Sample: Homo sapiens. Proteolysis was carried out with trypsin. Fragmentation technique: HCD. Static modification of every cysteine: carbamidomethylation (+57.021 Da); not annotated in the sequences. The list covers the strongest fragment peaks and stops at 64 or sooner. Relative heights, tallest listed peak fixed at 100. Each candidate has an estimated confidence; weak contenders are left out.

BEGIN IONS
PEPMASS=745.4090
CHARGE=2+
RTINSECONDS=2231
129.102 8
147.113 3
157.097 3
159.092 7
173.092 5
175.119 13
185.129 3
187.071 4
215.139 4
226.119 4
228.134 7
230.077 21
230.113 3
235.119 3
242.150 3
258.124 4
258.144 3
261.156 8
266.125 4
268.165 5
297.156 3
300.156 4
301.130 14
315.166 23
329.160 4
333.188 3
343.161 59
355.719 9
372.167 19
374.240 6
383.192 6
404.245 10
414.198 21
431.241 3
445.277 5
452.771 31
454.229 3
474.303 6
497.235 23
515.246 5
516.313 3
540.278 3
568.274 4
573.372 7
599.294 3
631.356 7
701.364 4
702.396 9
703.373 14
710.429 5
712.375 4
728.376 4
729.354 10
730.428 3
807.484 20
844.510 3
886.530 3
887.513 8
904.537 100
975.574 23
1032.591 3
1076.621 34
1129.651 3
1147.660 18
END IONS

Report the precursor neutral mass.
Multiplying (m/z − 1.00728) by 2 gives a neutral mass of 1488.803 Da.

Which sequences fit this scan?
[Carbamyl]-ADLATAPPHVTVVR
Reliability: 0.99

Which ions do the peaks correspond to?
175.119: y1 +R, 474.303: y4 +TVV, 573.372: y5 +V, 710.429: y6 +H, 807.484: y7 +P, 404.245: y7²⁺, 904.537: y8 +P, 452.771: y8²⁺, 975.574: y9 +A, 1076.621: y10 +T, 1147.660: y11 +A, 230.077: b2 +[Carbamyl]-AD, 343.161: b3 +L, 414.198: b4 +A, 515.246: b5 +T, 886.530: y8-H2O, 887.513: y8-NH3, 1129.651: y11-H2O, 497.235: b5-H2O, 568.274: b6-H2O, 315.166: a3, 173.092: int(AT), 185.129: int(LA), 235.119: int(PH), 300.156: int(DLA), 431.241: int(PPHV), 631.356: int(PPHVTV)

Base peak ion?
m/z 904.537 represents y8, namely the last 8 residues (PPHVTVVR), charge 1+.

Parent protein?
Leucine-rich repeat-containing protein 47 (LRRC47, Q8N1G4), residues 570 to 583.

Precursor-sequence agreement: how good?
Compared with the calculated m/z (745.4097), the error amounts to -1.0 ppm.